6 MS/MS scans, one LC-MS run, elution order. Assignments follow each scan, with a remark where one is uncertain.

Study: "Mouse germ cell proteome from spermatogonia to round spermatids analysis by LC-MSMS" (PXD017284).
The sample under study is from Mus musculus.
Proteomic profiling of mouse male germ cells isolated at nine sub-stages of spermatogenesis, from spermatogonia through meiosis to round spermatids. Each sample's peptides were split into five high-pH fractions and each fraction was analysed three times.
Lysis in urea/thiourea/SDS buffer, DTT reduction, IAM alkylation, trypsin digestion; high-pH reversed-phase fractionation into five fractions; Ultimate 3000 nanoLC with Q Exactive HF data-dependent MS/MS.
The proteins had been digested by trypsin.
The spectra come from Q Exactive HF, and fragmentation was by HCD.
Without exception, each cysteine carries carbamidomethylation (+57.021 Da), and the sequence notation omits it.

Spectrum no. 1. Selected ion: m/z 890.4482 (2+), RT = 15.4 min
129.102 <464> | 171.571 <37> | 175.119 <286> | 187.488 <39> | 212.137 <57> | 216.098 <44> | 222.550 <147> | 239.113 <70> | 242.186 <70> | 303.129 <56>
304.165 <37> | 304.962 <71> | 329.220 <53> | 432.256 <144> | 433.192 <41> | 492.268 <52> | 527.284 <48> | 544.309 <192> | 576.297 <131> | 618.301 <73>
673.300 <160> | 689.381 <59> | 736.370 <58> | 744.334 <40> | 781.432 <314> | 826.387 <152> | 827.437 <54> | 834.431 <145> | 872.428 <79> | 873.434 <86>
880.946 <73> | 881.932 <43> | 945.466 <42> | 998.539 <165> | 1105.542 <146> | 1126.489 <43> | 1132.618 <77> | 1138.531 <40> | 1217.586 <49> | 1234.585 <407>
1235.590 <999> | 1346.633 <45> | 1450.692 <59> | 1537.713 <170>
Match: KLSSQPSTDVSTDKER selected as M+2
Confidence in the match: 90%
Ion assignments: y1 at 175.119, b2 at 242.186, int(SSQ) at 303.129, y2 at 304.165, b3 at 329.220, y3 at 432.256, b5-NH3 at 527.284, b5 at 544.309, y7 at 834.431, prec-NH3++ at 880.946, y11 at 1234.585, y11 isotope at 1235.590, b13 at 1346.633

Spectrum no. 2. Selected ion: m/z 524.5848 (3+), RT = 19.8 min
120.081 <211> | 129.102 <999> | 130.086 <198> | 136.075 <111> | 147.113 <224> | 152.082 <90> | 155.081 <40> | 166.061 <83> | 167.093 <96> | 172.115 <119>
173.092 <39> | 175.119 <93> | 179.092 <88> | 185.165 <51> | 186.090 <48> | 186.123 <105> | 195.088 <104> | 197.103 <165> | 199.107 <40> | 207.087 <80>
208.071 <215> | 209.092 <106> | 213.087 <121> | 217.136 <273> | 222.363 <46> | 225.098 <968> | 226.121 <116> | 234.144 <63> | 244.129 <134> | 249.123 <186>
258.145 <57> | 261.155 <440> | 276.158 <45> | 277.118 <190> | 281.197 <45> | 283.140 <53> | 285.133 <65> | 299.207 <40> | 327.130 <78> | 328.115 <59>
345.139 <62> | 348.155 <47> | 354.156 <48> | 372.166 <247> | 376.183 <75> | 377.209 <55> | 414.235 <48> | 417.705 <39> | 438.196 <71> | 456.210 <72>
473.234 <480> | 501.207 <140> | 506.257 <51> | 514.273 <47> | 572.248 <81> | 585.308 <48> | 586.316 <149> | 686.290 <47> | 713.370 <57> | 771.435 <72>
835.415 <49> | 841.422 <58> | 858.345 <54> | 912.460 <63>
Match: SHFEANN(+0.98)GKLPDNK
Confidence in the match: 95%
Ion assignments: Imm-F at 120.081, y1-H2O at 129.102, y1-NH3 at 130.086, y1 at 147.113, int(GK) at 186.123, a2 at 197.103, b2-H2O at 207.087, int(PD) at 213.087, b2 at 225.098, y2-NH3 at 244.129, int(FE-CO) at 249.123, y2 at 261.155, int(FE) at 277.118, int(HF) at 285.133, int(GKL) at 299.207, int(PDN) at 327.130, int(FEA) at 348.155, b3-H2O at 354.156, b3 at 372.166, y3 at 376.183, int(N(+0.98)GKL) at 414.235, y4-NH3 at 456.210, y4 at 473.234, b4 at 501.207, b5 at 572.248, y5 at 586.316, b6 at 686.290, y7 at 771.435, b8 at 858.345

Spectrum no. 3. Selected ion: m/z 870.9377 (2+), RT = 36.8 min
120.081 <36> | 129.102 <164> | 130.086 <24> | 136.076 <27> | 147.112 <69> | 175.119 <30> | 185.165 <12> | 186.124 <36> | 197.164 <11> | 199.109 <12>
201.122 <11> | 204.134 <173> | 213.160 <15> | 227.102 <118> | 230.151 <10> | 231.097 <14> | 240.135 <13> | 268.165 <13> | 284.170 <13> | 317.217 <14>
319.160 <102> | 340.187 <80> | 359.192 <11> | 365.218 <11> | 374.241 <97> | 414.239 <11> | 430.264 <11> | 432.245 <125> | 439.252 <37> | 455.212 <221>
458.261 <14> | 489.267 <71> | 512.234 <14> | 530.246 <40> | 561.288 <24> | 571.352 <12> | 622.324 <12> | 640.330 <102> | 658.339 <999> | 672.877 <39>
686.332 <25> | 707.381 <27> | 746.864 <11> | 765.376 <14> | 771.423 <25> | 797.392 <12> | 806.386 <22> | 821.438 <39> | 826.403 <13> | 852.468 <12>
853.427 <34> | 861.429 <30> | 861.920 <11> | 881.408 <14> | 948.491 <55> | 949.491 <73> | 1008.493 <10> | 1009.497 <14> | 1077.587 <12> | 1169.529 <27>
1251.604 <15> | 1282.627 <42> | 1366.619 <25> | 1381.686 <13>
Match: KTEVLCKDFEDGIGK selected as M+2
Confidence in the match: 99%
Ion assignments: Imm-F at 120.081, y1-H2O at 129.102, y1-NH3 at 130.086, y1 at 147.112, y2-H2O at 186.124, y2 at 204.134, b2 at 230.151, y3 at 317.217, b3 at 359.192, y4 at 374.241, a4 at 430.264, b4 at 458.261, y5 at 489.267, b9++ at 561.288, b5 at 571.352, y13-NH3++ at 746.864, y7 at 765.376, prec-NH3++ at 861.429, y9 at 1008.493, y9 isotope at 1009.497

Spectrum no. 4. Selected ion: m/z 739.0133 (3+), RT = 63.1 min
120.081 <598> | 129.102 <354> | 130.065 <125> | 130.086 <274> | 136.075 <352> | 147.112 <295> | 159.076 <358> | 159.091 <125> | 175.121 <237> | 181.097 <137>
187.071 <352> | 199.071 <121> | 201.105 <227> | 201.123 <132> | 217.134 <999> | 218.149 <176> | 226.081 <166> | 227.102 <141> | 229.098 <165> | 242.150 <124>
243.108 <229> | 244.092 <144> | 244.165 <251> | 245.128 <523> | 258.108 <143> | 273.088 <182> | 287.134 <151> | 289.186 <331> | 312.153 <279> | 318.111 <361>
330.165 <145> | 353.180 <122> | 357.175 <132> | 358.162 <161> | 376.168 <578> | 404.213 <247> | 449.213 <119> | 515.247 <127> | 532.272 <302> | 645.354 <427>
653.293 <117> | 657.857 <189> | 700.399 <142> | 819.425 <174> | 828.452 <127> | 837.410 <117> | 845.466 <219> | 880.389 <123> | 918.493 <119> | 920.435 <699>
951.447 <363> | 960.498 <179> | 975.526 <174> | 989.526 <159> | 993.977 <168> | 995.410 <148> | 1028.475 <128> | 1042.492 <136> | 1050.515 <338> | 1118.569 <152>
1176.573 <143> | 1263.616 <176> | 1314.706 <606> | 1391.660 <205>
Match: MPFPVN(+0.98)HGASSEDSLLQDAAK
Confidence in the match: 85%
Ion assignments: Imm-F at 120.081, y1-H2O at 129.102, y1-NH3 at 130.086, y1 at 147.112, a2 at 201.105, y2-NH3 at 201.123, y2 at 218.149, b2 at 229.098, int(DAA) at 258.108, y3 at 289.186, int(PVN(+0.98)) at 312.153, int(LQD) at 357.175, b3-H2O at 358.162, b3 at 376.168, y4 at 404.213, int(PVN(+0.98)H) at 449.213, y5-NH3 at 515.247, y5 at 532.272, y6 at 645.354, y8-NH3 at 828.452, y8 at 845.466, y18++ at 920.435, y9 at 960.498, y19++ at 993.977, y20++ at 1042.492, y11 at 1176.573, y12 at 1263.616, y14 at 1391.660

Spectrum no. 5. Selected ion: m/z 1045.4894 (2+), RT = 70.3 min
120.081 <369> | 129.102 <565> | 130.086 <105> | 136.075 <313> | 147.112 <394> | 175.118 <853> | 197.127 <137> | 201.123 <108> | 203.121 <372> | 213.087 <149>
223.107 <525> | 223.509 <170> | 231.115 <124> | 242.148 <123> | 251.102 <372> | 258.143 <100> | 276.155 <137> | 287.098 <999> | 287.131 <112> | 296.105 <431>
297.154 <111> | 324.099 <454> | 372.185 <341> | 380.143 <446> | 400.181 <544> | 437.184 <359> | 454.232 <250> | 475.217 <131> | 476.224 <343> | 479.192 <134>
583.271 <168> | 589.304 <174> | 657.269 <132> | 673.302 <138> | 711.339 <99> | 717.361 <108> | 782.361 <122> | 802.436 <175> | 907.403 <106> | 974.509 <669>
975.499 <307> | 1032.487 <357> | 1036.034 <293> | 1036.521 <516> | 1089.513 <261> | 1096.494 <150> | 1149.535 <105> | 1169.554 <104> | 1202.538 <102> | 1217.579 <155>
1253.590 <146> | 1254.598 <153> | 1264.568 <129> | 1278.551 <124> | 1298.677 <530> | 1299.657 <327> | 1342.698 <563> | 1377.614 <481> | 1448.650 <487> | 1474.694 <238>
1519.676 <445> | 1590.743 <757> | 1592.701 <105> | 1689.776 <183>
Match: DGNLVAAACQN(+0.98)GSIQIWDR selected as M+1
Confidence in the match: 75%
Ion assignments: y1 at 175.118, int(VAA) at 242.148, int(GSI) at 258.143, b3 at 287.098, a4 at 372.185, b4 at 400.181, y3 at 476.224, y4 at 589.304, y5 at 717.361, y8 at 974.509, y9 at 1089.513, y10 at 1217.579, y11 at 1377.614, y12 at 1448.650, y13 at 1519.676, y14 at 1590.743, y15 at 1689.776

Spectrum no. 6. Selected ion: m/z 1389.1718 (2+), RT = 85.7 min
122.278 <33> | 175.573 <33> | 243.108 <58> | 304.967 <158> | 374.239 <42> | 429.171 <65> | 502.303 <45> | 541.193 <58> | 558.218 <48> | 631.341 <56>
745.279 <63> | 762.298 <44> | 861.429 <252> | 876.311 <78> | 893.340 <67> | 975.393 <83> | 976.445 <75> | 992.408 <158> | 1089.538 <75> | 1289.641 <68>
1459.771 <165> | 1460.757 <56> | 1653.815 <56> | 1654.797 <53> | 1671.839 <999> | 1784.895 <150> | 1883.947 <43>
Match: ADNQEGFMVIPDGLSLLDTEEQNLK selected as M+1
Confidence in the match: 99%
Ion assignments: int(NQ) at 243.108, y3 at 374.239, b4 at 429.171, y4 at 502.303, b5-NH3 at 541.193, b5 at 558.218, y5 at 631.341, b7-NH3 at 745.279, b7 at 762.298, y7 at 861.429, b8-NH3 at 876.311, b8 at 893.340, b9-NH3 at 975.393, y8 at 976.445, b9 at 992.408, y9 at 1089.538, y11 at 1289.641, y13 at 1459.771, y15-H2O at 1653.815, y15-NH3 at 1654.797, y15 at 1671.839, y16 at 1784.895